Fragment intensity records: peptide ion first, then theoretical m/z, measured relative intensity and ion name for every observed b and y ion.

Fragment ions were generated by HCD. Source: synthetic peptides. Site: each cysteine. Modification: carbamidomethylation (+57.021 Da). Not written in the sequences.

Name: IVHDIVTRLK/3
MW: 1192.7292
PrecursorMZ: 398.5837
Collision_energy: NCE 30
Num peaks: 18
147.113 4 y1
213.160 9 b2
233.126 3 b4++
259.176 1 y4++
260.197 2 y2
308.711 4 y5++
350.219 6 b3
365.253 2 y6++
416.298 5 y3
465.246 28 b4
467.777 3 b8++
491.296 100 y8++
517.346 41 y4
540.830 21 y9++
578.330 7 b5
616.414 28 y5
729.498 25 y6
844.525 49 y7

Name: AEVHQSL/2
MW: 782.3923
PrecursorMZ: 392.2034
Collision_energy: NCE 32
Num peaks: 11
110.071 100 immonium H
132.102 82 y1
201.087 71 b2
219.134 26 y2
347.193 34 y3
437.214 34 b4
484.251 70 y4
565.273 21 b5
583.320 33 y5
652.305 17 b6
712.362 17 y6

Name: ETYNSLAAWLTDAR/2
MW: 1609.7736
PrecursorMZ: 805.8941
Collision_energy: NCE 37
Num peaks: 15
175.119 17 y1
231.098 10 b2
246.156 100 y2
361.183 8 y3
394.161 1 b3
462.231 15 y4
575.315 24 y5
595.236 2 b5
761.394 37 y6
832.431 50 y7
903.468 73 y8
1016.552 25 y9
1103.584 23 y10
1217.627 17 y11
1380.691 5 y12

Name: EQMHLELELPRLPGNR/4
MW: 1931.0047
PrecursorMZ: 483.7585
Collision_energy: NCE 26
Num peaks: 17
175.119 2 y1
222.122 2 y4++
270.496 5 y7+++
308.191 1 y8+++
346.183 2 y3
388.900 3 y10+++
405.241 100 y7++
443.236 4 y4
461.783 51 y8++
515.295 20 y13+++
526.304 70 y9++
556.320 2 y5
558.975 29 y14+++
582.846 43 y10++
647.367 11 y11++
703.909 14 y12++
772.439 2 y13++

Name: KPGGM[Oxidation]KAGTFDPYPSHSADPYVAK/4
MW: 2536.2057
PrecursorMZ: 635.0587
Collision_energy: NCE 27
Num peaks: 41
147.113 21 y1
218.150 19 y2
226.155 5 b2
343.686 5 b7++
422.721 4 b9++
477.902 5 y13+++
494.248 27 y9++
496.255 6 b10++
553.769 80 b11++
563.268 16 b16+++
577.334 71 y5
586.291 48 y11++
592.279 14 b17+++
602.295 8 b12++
615.328 5 b6
615.958 4 b18+++
654.300 74 b19+++
667.822 9 y12++
683.827 17 b13++
684.334 25 y19+++
686.651 6 b20+++
716.349 100 y13++
732.353 4 b14++
733.346 7 y20+++
741.005 8 b21+++
763.398 14 y7
771.360 14 y22+++
773.862 15 y14++
774.028 7 b22+++
775.869 25 b15++
797.707 7 b23+++
803.711 31 y23+++
844.398 4 b16++
847.396 7 y15++
850.430 34 y8
926.431 7 y17++
980.947 7 b19++
987.489 6 y9
1106.530 5 b11
1111.005 5 b21++
1171.574 12 y11

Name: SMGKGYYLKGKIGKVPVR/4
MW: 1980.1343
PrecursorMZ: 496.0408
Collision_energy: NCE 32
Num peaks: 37
175.119 18 y1
186.124 55 y3++
219.080 12 b2
235.658 3 y4++
274.187 5 y2
276.101 2 b3
299.705 2 y5++
328.216 4 y6++
361.245 2 y10+++
371.240 100 y3
384.758 6 y7++
398.940 2 y11+++
448.806 2 y8++
453.294 3 y12+++
470.309 21 y4
477.316 18 y9++
504.618 9 b14+++
526.656 11 y14+++
537.641 16 b15+++
541.364 25 y10++
569.354 7 y15+++
588.361 55 y16+++
597.906 10 y11++
598.404 10 y5
607.324 1 b11++
624.281 4 b6
632.041 5 y17+++
655.425 14 y6
679.438 6 y12++
756.424 3 b14++
760.969 3 y13++
768.509 6 y7
787.344 6 b7
789.480 18 y14++
805.958 1 b15++
900.428 2 b8
953.625 4 y9